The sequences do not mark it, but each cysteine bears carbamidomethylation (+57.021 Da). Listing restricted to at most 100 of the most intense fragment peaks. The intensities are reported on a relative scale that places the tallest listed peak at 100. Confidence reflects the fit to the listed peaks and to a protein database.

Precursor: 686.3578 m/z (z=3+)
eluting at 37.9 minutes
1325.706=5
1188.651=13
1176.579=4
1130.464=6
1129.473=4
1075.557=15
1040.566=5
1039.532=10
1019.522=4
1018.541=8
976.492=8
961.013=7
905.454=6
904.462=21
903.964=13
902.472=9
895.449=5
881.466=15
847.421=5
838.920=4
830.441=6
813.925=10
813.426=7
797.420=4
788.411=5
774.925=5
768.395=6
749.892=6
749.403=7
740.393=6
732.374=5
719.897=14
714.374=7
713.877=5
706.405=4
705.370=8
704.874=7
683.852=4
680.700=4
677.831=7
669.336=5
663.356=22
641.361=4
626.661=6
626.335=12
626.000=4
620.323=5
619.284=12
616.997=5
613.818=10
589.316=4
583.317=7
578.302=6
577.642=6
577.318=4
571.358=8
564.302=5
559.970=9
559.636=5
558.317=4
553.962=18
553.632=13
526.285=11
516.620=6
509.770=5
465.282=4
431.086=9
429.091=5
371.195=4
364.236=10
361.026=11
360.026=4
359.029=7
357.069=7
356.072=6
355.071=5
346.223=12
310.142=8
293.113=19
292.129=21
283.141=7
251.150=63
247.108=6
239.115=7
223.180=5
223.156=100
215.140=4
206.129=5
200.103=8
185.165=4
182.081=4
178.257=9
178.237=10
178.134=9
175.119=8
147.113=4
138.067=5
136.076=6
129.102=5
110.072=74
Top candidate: HIITSSIEHHAVLHTAQY (confidence 99%)
Monoisotopic mass: 2056.0490 Da; Error: +1.2 ppm; Share of listed intensity explained: 55%; Bond coverage: 12 of 17; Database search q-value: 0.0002; Precursor neutral mass: 2056.052 Da; Peptide ends: one end was not made by the enzyme; Order not shown by the fragments: H1-I2, S5-E8, T15-A16
Matched peaks: 110.07 [immonium H] | 136.08 [immonium Y] | 182.08 [y1] | 200.10 [int. AQ] | 215.14 [int. IT] | 223.16 [a2] | 239.12 [int. HT] | 251.15 [b2] | 292.13 [y2-H2O] | 293.11 [y2-NH3] | 310.14 [y2] | 346.22 [b3-H2O] | 364.24 [b3] | 465.28 [b4] | 509.77 [b9++] | 578.30 [b10++] | 613.82 [b11++] | 619.28 [y5] | 663.36 [b12++] | 719.90 [b13++] | 732.37 [y6] | 788.41 [b14++] | 813.43 [y7-H2O] | 838.92 [y15-NH3++] | 847.42 [y15++] | 881.47 [b8] | 895.45 [y16-NH3++] | 902.47 [y8] | 903.96 [y16++] | 904.46 [y16++ 13C] | 1018.54 [b9] | 1039.53 [y9] | 1176.58 [y10] | 1325.71 [b12]

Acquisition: Taxon: Moorella thermoacetica ATCC 39073. Experimental condition: strain: ATCC 39073. Proteolysis: trypsin. Peptides were fragmented with HCD and the spectra were recorded on Orbitrap Fusion Lumos.